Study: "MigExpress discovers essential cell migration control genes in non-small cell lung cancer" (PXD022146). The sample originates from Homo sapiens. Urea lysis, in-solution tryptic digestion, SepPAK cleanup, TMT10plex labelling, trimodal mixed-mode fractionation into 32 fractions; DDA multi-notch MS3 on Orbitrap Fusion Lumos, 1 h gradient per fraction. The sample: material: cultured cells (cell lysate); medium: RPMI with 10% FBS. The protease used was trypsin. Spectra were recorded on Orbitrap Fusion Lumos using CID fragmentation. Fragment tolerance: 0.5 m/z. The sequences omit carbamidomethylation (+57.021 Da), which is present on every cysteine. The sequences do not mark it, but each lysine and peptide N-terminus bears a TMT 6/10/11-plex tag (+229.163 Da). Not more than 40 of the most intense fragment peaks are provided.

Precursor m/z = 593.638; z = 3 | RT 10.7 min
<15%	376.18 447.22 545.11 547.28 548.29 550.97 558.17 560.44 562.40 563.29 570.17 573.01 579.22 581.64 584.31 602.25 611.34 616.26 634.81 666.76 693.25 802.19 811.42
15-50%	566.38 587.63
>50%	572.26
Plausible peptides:
1. VNDAM(+15.99)NM(+15.99)GHTAK (strong)
Monoisotopic mass: 1777.8857 Da | Cleavages seen: 3 of 11 | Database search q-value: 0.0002 | Organism: Homo sapiens | Order taken from the database: V1-D3, A4-H9, A11-K12
Fragment annotation: 447.22 -> y2, 548.29 -> y3, 558.17 -> b3, 587.63 -> parent-H2O³⁺, 602.25 -> y9-H2O²⁺, 616.26 -> b9²⁺, 666.76 -> b10²⁺